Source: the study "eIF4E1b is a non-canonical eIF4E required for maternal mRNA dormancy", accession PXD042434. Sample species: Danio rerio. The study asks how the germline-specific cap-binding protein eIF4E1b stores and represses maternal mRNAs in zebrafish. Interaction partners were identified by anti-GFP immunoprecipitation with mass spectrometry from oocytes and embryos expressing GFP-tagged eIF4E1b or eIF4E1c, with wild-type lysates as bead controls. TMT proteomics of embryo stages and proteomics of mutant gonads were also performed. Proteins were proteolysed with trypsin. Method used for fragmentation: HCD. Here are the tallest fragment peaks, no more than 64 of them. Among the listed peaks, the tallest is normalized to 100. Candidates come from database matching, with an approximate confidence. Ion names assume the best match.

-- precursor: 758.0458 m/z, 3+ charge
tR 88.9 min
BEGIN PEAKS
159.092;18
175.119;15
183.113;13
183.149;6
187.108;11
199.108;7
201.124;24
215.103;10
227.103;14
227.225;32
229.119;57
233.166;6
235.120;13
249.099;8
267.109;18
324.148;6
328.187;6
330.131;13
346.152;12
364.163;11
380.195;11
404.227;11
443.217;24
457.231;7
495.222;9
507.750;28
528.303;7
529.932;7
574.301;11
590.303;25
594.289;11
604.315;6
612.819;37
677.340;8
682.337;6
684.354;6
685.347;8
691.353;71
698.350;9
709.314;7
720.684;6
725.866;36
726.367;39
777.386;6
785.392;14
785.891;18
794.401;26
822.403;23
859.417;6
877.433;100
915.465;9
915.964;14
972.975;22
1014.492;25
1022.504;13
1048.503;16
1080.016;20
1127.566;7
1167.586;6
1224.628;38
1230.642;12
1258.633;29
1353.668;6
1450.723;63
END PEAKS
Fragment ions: 877.433 = y6; 691.353 = y5; 1450.723 = y11; 229.119 = b2; 726.367 = y11++ 13C; 1224.628 = y9; 612.819 = y9++; 725.866 = y11++; 1258.633 = b11; 507.750 = y7++; 794.401 = y12++; 590.303 = y4; 1014.492 = y7; 443.217 = b4; 201.124 = a2; 822.403 = b7; 972.975 = y15++; 1080.016 = y17++; 785.891 = y12-NH3++; 267.109 = internal EH; 159.092 = immonium W; 1048.503 = b9; 175.119 = y1; 785.392 = y12-H2O++; 227.103 = internal PE; 915.964 = y14++ 13C; 330.131 = internal DVD; 1022.504 = y16++; 235.120 = internal HP; 1230.642 = a11; 346.152 = internal EHP-H2O; 187.108 = internal DV-CO; 404.227 = y3; 380.195 = internal LEH; 574.301 = internal PEPLH; 364.163 = internal EHP; 215.103 = internal DV; 495.222 = internal DLEH; 915.465 = y14++; 698.350 = b12++; 249.099 = internal EH-H2O; 677.340 = y10++; 685.347 = b6; 199.108 = internal PE-CO; 457.231 = internal VDLE; 1127.566 = y8; 328.187 = b3; 1353.668 = y10; 859.417 = y6-H2O; 324.148 = internal HW
Possible peptides:
1. LDVDLEHPEPLHWTWTQR, 99%
Elemental formula: C104H150N28O30
Mass error: +3.7 ppm
Explained intensity: 89%
From protein: Speckle targeted PIP5K1A-regulated poly(A) polymerase (tut1, Q4KMD7)
Location: 670-687
Measured neutral mass: 2271.116 Da
Order not shown by the fragments: L5-E6, T16-Q17